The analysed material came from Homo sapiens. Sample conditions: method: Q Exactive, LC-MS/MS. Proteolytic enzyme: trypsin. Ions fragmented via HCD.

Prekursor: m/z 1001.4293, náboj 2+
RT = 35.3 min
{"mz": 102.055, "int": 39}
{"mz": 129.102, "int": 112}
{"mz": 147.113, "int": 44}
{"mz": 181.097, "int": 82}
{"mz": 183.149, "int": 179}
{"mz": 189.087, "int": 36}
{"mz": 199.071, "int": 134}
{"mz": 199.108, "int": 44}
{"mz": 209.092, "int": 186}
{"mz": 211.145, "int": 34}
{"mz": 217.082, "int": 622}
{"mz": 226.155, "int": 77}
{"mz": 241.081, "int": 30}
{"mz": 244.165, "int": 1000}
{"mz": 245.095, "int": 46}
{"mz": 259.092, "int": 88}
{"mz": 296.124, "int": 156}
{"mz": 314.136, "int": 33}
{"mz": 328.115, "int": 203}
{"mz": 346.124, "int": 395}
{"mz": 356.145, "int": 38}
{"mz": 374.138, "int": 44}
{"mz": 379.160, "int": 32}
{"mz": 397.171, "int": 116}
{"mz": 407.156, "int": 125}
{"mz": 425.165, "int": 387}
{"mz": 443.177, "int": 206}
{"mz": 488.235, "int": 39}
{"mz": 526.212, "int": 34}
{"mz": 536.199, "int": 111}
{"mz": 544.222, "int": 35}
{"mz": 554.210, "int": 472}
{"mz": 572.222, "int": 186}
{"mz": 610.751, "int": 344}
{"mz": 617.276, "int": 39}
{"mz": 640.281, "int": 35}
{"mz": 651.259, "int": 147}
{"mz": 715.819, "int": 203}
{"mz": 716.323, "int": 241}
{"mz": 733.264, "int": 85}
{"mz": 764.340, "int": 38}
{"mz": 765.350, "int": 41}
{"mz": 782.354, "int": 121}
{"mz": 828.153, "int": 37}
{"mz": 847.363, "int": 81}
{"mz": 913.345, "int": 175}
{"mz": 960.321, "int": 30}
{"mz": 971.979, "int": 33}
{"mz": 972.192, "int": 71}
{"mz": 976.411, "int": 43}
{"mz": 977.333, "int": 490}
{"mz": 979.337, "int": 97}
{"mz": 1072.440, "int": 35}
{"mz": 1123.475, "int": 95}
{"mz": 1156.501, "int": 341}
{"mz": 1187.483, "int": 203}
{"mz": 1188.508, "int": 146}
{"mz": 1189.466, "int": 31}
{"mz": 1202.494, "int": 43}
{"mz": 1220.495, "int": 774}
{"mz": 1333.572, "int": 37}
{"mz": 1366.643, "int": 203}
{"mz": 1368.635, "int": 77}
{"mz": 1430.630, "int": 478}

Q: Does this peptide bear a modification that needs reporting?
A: Yes. What should be reported: oxidation on M9.

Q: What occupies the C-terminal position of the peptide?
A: Lysine, written K.

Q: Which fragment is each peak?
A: y1 +K 147.113; y2 +P 244.165; y4 +ED 488.235; y5 +E 617.276; y7 +TE 847.363; y8 +E 976.411; y10 +PM[Oxidation] 1220.495; y10(2+) 610.751; y11 +L 1333.572; y12 +P 1430.630; y12(2+) 715.819; b3 +EPS 314.136; b4 +E 443.177; b5 +E 572.222; b7 +PL 782.354; y1-H2O 129.102; y2-H2O 226.155; y10-CH4SO 1156.501; y10-H2O 1202.494; b2-H2O 209.092; b3-H2O 296.124; b4-H2O 425.165; b5-H2O 554.210; b6-H2O 651.259; b7-H2O 764.340; a1 102.055; a2 199.108; a5 544.222; internal-PL-CO 183.149; internal-SE-CO 189.087; internal-SE-H2O 199.071; internal-PL 211.145; internal-SE 217.082; internal-EE-H2O 241.081; internal-PM[Oxidation] 245.095; internal-EE 259.092; internal-SEE-H2O 328.115; internal-SEE 346.124; internal-EEP 356.145; internal-PM[Oxidation]E 374.138; internal-PM[Oxidation]ETEE 733.264; y12(2+) M+1 716.323

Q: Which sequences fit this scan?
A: EPSEEPLPM[Oxidation]ETEEEDPK
Posterior probability: 99%

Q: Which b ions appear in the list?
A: b3, b4, b5 and b7.